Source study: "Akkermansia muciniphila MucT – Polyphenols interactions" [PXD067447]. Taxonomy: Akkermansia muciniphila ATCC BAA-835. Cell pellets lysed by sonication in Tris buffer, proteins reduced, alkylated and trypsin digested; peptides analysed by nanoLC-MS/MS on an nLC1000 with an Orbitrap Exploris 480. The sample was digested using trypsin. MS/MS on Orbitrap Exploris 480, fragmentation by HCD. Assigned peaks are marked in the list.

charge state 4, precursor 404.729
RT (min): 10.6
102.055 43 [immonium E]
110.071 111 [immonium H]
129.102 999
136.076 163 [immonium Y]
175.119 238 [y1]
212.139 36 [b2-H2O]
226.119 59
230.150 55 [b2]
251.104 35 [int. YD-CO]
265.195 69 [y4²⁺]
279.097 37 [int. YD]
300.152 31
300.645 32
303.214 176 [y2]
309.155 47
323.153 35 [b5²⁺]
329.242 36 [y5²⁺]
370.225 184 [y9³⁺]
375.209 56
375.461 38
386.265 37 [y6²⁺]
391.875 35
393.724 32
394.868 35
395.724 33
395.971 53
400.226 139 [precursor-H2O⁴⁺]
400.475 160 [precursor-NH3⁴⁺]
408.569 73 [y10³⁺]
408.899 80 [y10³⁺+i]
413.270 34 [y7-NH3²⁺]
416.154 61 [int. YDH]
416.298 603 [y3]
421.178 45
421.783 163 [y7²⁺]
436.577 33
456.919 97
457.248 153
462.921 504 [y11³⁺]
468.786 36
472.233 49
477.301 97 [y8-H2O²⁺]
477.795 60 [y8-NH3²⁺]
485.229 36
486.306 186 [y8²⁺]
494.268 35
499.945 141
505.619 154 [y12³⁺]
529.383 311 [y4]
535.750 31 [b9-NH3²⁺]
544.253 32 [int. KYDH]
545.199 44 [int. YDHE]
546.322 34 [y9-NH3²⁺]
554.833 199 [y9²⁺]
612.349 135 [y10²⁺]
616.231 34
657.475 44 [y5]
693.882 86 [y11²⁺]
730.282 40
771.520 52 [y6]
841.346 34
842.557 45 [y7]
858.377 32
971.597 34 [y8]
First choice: TKYDHEANKLLKR (prob. 0.99)
Chemical formula: C71H118N22O21; Calculated mass: 1614.8842 Da; Intensity explained: 68%; Bonds covered: 12 of 12; Protein: Uncharacterized protein (Amuc_1473, B2UL22); Residues: 153-165; Species: Akkermansia muciniphila; Observed mass: 1614.887 Da; Stretches of unproven order: none